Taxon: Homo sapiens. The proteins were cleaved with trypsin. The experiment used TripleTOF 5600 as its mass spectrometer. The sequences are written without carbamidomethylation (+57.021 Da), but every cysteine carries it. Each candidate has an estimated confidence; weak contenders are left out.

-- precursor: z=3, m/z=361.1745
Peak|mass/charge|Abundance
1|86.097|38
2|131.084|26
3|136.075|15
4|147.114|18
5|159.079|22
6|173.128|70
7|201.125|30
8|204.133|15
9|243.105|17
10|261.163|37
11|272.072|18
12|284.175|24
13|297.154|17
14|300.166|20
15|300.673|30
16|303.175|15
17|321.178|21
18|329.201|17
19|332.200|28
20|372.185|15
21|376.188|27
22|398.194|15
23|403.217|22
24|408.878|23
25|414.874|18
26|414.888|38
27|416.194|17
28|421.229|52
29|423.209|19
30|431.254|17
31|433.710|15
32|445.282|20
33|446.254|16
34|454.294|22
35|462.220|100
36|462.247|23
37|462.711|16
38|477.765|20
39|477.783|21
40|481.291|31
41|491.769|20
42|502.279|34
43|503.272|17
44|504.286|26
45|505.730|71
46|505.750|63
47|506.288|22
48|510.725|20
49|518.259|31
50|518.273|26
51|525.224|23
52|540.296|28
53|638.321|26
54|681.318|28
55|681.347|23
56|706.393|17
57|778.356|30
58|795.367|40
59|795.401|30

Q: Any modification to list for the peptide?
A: No reportable modification.

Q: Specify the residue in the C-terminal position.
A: That is lysine (K).

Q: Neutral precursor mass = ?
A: Subtract 1.00728 from the m/z and multiply the result by 3: 1080.502 Da.

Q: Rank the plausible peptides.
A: ASGANYSFHK
Conf.: confident, 99%
Not ruled out: n/a

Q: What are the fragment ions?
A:
ion	m/z
a2+	131.084
immonium Y	136.075
y1+	147.114
b2+	159.079
y2+	284.175
y6++	398.194
y7++	433.710
y8++	462.220
y9++	505.730
y4+	518.273
y5+	681.347
y6-NH3+	778.356
y6+	795.367